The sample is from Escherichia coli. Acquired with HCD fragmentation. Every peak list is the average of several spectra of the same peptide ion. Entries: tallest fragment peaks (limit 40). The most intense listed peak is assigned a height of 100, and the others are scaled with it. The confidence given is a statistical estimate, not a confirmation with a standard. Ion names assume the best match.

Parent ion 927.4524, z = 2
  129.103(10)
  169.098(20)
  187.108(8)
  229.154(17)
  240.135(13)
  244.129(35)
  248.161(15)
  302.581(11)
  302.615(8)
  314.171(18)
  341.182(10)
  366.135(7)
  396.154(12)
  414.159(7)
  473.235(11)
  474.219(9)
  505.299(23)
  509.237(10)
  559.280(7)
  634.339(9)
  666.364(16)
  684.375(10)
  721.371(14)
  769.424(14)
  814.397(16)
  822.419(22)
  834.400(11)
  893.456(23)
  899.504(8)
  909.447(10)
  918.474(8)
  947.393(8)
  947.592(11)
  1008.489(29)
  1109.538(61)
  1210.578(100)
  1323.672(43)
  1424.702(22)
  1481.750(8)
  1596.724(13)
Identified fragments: y1-H2O 129.103; b2-H2O 169.098; b2 187.108; b3-H2O 240.135; y2 248.161; y5 505.299; y6 634.339; y7 721.371; y8 822.419; y17²⁺ 834.400; y9 893.456; y10 1008.489; y11 1109.538; y12 1210.578; y13 1323.672; y14 1424.702; y15 1481.750
Best candidate: VSAN[+0.9840]GTLTTDATSEGTVTK
Certainty: almost certain
Elemental formula: C75H128N20O34; Bond coverage: 13 of 18; Order taken from the database: V1-S2, A3-N4, G15-V17, T18-K19